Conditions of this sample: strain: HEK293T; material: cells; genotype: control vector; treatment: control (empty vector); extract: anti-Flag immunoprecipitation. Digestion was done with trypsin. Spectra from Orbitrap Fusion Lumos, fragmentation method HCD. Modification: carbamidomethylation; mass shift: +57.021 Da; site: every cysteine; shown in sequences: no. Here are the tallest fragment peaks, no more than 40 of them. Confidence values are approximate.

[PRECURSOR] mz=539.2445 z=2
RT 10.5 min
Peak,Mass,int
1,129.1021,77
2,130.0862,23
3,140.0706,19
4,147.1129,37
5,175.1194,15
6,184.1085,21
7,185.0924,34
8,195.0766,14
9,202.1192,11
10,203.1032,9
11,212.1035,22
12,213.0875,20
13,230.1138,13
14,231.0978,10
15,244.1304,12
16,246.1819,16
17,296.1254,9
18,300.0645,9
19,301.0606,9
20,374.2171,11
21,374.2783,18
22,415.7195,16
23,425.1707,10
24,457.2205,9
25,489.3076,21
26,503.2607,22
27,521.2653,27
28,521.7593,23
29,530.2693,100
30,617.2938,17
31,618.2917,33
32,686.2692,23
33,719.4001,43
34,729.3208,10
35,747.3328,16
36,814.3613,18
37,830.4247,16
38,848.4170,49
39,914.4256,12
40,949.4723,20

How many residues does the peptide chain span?
The peptide is 9 residues long.

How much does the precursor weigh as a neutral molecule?
1076.474 Da, i.e. (m/z − 1.00728) × 2.

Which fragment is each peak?
y1 175.12
y3 374.22
y4 503.26
y5 618.29
y6 747.33
b2 230.11
y6-H2O 729.32
b2-H2O 212.10
b2-NH3 213.09
b6-H2O 686.27
a2 202.12

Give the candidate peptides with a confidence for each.
QTTEDEQAR
Posterior probability: 0.99

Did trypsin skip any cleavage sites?
No missed cleavages.

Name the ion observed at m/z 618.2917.
The annotation at m/z 618.2917 is y5, which stands for the last 5 residues (DEQAR), charge 1+.